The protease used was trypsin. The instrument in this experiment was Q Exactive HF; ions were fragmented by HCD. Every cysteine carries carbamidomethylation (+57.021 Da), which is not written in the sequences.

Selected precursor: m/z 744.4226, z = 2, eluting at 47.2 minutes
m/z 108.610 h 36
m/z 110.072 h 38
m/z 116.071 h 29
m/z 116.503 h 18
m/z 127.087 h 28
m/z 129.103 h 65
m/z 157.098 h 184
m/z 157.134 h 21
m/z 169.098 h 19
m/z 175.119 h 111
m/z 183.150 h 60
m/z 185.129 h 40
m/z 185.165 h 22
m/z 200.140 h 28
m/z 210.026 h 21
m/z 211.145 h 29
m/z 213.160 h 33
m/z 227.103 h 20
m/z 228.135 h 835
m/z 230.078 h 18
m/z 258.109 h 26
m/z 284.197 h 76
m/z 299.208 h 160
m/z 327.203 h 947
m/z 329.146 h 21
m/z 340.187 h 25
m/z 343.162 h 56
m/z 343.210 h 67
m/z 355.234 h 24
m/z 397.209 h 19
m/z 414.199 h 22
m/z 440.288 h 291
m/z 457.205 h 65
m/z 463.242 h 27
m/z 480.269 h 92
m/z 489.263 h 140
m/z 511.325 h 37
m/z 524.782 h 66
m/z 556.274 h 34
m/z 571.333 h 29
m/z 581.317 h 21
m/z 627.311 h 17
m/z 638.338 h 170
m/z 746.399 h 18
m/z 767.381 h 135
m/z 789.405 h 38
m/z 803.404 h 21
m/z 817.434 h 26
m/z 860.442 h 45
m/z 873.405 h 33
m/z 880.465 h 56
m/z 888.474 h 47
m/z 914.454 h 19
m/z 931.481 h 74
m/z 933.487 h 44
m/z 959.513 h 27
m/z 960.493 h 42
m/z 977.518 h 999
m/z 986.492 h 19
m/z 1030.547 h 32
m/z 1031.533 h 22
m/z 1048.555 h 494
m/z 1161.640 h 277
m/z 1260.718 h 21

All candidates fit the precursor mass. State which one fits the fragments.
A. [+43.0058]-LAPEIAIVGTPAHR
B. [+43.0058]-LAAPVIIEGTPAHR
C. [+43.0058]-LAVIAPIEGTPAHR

Final answer: C, [+43.0058]-LAVIAPIEGTPAHR. The number of matched b and y ions is 7 for A, 9 for B and 17 for C.

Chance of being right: 0.90
Interpreted peaks: 110.072 immonium H, 129.103 a1, 157.098 b1, 157.134 int(IA-28), 169.098 int(AP), 175.119 y1, 183.150 int(PI-28), 185.129 int(IA), 185.165 int(VI-28), 200.140 a2, 211.145 int(PI), 213.160 int(VI), 228.135 b2, 284.197 int(AVI), 299.208 a3, 327.203 b3, 340.187 int(PIE), 355.234 int(AVIA), 397.209 int(PIEG), 440.288 b4, 463.242 y4-17, 480.269 y4, 489.263 y9(2+), 511.325 b5, 524.782 y10(2+), 581.317 y5, 638.338 y6, 767.381 y7, 880.465 y8, 959.513 y9-18, 960.493 y9-17, 977.518 y9, 1030.547 y10-18, 1031.533 y10-17, 1048.555 y10, 1161.640 y11, 1260.718 y12